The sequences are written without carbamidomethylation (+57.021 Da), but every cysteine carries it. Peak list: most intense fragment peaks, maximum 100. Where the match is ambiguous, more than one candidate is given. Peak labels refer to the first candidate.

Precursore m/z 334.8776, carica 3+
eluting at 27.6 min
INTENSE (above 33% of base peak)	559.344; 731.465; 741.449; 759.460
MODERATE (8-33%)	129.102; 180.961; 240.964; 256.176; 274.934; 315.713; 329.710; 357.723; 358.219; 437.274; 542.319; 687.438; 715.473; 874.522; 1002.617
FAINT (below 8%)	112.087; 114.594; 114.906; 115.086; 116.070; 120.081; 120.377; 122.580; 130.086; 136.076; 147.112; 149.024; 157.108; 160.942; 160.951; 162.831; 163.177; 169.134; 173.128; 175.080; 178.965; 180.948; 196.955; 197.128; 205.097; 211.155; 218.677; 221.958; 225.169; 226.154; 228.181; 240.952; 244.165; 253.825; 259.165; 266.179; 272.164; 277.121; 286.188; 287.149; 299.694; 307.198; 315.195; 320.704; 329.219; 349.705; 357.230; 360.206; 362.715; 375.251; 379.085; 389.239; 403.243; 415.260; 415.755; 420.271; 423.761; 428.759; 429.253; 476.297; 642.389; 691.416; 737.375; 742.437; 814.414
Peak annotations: y1 (147.112); y2 (244.165); y7++ (423.761); b2 (256.176); b3 (403.243); b4 (559.344); b5++ (329.710); b6 (759.460); b7++ (428.759); y1-H2O (129.102); y1-NH3 (130.086); y2-H2O (226.154); b2-NH3++ (120.081); b4-NH3 (542.319); b5-H2O++ (320.704); b6-H2O (741.449); b6-NH3 (742.437); a2 (228.181); a3 (375.251); a6 (731.465); parent (1002.617); immonium R-NH3 (112.087)
Peptide matches:
#1 RVFRVTPK | near certain, 99%
PTMs: none; Chemical formula: C46H79N15O10; Calculated monoisotopic mass: 1001.6134 Da; Matched intensity: 59%; From protein: Ribonuclease P protein subunit p20 (POP7, O75817); Neutral mass: 1001.611 Da; Stretches of unproven order: none

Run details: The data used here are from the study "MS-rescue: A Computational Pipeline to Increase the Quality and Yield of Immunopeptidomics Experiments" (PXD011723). The sample material stems from Homo sapiens. Undigested sample; no protease applied. MS used: Orbitrap Fusion Lumos.